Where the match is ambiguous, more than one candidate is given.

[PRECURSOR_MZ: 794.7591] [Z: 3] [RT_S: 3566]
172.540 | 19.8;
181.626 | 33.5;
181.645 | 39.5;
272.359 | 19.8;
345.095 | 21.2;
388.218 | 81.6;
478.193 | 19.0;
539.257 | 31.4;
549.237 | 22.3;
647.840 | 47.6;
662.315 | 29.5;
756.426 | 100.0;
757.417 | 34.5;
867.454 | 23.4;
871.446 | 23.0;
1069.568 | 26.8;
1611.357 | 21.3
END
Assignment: TANDFILISLPQNAQPVTAPGSK 0.90
Precursor mass error: -1.5 ppm | Cleavages seen: 6 of 22 | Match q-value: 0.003 | Species: Saccharomyces cerevisiae | Cleavage: one end was not made by the enzyme
Peaks accounted for: y4 at 388.218, PQNAQ internal at 539.257, b5 at 549.237, y13++ at 647.840, b6 at 662.315, y8 at 756.426, y9-NH3 at 867.454, b8-NH3 at 871.446, y11 at 1069.568

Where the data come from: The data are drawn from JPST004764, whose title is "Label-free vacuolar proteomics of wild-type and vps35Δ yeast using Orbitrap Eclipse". The sample was taken from Saccharomyces cerevisiae. The study asks which proteins, especially retromer cargoes, accumulate in the vacuole when the retromer subunit Vps35 is missing. Vacuoles were isolated from wild-type and vps35 deletion budding yeast grown to stationary phase and compared by label-free proteomics. Proteolytic enzyme: trypsin. Tandem mass spectra were obtained on Orbitrap Eclipse by means of HCD fragmentation.